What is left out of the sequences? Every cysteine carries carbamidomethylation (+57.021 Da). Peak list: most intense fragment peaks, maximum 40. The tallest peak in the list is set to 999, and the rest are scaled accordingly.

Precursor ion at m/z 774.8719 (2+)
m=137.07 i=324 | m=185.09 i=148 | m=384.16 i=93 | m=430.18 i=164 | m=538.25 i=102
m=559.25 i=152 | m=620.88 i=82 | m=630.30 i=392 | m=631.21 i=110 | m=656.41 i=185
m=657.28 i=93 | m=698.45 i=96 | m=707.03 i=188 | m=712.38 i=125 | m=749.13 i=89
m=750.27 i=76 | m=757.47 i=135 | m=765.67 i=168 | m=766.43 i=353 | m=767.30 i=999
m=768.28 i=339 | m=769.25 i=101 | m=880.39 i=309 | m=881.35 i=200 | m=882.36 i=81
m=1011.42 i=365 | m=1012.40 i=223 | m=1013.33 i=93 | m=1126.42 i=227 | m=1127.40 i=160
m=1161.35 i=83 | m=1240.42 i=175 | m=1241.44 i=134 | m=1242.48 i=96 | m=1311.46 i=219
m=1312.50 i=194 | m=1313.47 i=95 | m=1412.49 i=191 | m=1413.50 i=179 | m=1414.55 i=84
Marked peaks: 185.09 -> y1 +R[+10.0083] | 430.18 -> y3 +NM | 559.25 -> y4 +E | 630.30 -> y5 +A | 767.30 -> y6 +H | 384.16 -> y6(2+) | 880.39 -> y7 +I | 1011.42 -> y8 +M | 1126.42 -> y9 +D | 1240.42 -> y10 +N | 620.88 -> y10(2+) | 1311.46 -> y11 +A | 656.41 -> y11(2+) | 1412.49 -> y12 +T | 707.03 -> y12(2+) | 538.25 -> b5 | 765.67 -> prec-18(2+) | 631.21 -> y5+i | 768.28 -> y6+i | 881.35 -> y7+i | 1012.40 -> y8+i | 1127.40 -> y9+i | 1241.44 -> y10+i | 1312.50 -> y11+i | 1413.50 -> y12+i
Plausible peptides:
1. K[+8.0142]TANDMIHAENMR[+10.0083] (99%)
Mods: a heavy SILAC label on K1 and a heavy SILAC label on R13
Formula: C49[13C]12H103N15[15N]6O21S2
Protein match: Moesin (MSN, P26038)
Organism: Homo sapiens
Neutral mass: 1547.729 Da

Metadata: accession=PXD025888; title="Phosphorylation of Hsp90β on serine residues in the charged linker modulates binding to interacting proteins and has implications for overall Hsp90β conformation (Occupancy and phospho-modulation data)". The sample originates from Homo sapiens. Note that the instrument was Orbitrap Fusion. The fragment scans are low resolution (about ±0.5 m/z).